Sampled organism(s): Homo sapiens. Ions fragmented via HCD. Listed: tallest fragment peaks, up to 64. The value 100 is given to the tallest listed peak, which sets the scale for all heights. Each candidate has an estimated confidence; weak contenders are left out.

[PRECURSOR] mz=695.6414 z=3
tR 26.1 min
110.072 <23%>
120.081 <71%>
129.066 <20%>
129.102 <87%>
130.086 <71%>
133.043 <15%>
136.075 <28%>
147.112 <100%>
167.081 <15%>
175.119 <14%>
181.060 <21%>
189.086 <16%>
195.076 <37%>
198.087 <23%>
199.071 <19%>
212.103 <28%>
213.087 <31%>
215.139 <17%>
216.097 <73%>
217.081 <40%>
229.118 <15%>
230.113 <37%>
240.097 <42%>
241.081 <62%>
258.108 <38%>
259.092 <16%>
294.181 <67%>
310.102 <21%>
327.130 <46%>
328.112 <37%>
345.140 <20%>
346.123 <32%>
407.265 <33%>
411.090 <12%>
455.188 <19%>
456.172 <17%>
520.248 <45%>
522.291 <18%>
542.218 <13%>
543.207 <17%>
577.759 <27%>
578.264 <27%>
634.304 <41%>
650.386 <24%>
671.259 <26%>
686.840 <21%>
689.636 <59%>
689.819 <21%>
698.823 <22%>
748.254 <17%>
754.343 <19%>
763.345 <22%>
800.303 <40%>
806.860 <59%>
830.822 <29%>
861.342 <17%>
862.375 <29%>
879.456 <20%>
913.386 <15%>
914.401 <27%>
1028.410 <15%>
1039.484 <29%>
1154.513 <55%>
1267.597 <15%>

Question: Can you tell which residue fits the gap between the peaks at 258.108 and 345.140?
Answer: Observed difference: 87.032. Matching residue: serine (S). Residue mass: 87.032.

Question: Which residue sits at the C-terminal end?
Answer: Lysine, i.e. K.

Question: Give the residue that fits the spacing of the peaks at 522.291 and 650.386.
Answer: Here the gap is 128.095, a match for lysine (K) with its residue mass of 128.095.

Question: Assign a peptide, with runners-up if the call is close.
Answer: QESQSEEIDC(+57.02)NDKDLFK
Est. probability: 0.99

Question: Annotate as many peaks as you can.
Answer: y1 at 147.112, y2 at 294.181, y3 at 407.265, y4 at 522.291, y5 at 650.386, y7 at 879.456, y8 at 1039.484, y8 2+ at 520.248, y9 at 1154.513, y9 2+ at 577.759, y10 at 1267.597, y10 2+ at 634.304, y11 2+ at 698.823, y12 2+ at 763.345, y13 2+ at 806.860, y15 2+ at 914.401, b2 at 258.108, b3 at 345.140, y1-H2O at 129.102, y1-NH3 at 130.086, y11-H2O 2+ at 689.819, y12-H2O 2+ at 754.343, y14-NH3 2+ at 862.375, b2-H2O at 240.097, b2-NH3 at 241.081, b3-H2O at 327.130, b3-NH3 at 328.112, b4-H2O at 455.188, b4-NH3 at 456.172, b5-H2O at 542.218, b5-NH3 at 543.207, b6-H2O at 671.259, b7-H2O at 800.303, b8-H2O at 913.386, b9-H2O at 1028.410, b14-H2O 2+ at 830.822, a2 at 230.113, precursor-H2O 3+ at 689.636, internal-ES-CO at 189.086, internal-SQ-H2O at 198.087, internal-ES-H2O at 199.071, internal-SQ at 216.097, internal-ES at 217.081, internal-ID at 229.118, internal-EE at 259.092, internal-SEE at 346.123, F immonium at 120.081, C(cam) immonium at 133.043, y9 2+ iso1 at 578.264

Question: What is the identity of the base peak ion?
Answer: What appears at m/z 147.112 is y1, namely the last residue (K), charge 1+.

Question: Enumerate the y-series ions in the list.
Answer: y1, y2, y3, y4, y5, y7, y8, y9, y10, y11, y12, y13 and y15.

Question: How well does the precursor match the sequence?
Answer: m/z (calc) = 695.6408; error = +0.9 ppm.

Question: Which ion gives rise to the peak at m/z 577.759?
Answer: The ion observed at m/z 577.759 is y9 2+. It represents the last 9 residues (DCNDKDLFK), charge 2+.